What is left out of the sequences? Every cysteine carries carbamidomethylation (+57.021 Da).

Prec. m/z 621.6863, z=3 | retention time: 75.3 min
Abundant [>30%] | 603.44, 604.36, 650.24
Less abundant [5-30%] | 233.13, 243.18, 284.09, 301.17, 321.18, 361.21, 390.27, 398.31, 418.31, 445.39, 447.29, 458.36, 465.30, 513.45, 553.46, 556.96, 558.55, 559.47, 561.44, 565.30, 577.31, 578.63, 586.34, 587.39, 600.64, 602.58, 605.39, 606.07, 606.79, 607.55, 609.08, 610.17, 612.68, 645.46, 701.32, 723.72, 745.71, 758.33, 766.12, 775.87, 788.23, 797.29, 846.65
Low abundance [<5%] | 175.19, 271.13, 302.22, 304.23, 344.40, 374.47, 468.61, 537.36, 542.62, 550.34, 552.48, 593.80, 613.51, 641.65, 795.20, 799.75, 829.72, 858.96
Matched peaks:
* 445.39 = y4
* 558.55 = y5
* 645.46 = y6
* 650.24 = y12++
* 723.72 = y13++
* 797.29 = y14++
* 846.65 = y15++
* 271.13 = b4
* 418.31 = b5
* 565.30 = b6
* 553.46 = b11++
* 745.71 = b15++
* 537.36 = a6
Interpretation: GGGVFFPTTQLLSLAVQK
ID confidence: 99%
Modified residues: none | Calculated mass: 1862.0302 Da | Cleavages seen: 9 of 17 | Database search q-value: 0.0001 | Source protein: DRBM domain-containing protein (Tb03.28C22.80, Q57WD9) | Protein's organism: Trypanosoma brucei | Residues whose order the peaks leave open: P7-L11, V16-K18

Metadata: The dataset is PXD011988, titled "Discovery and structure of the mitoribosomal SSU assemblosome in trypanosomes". Organism(s): Trypanosoma brucei brucei TREU927. Proteolysis was carried out with trypsin. Instrument: LTQ Orbitrap Elite. MS2 resolution: low (0.5 m/z tolerance).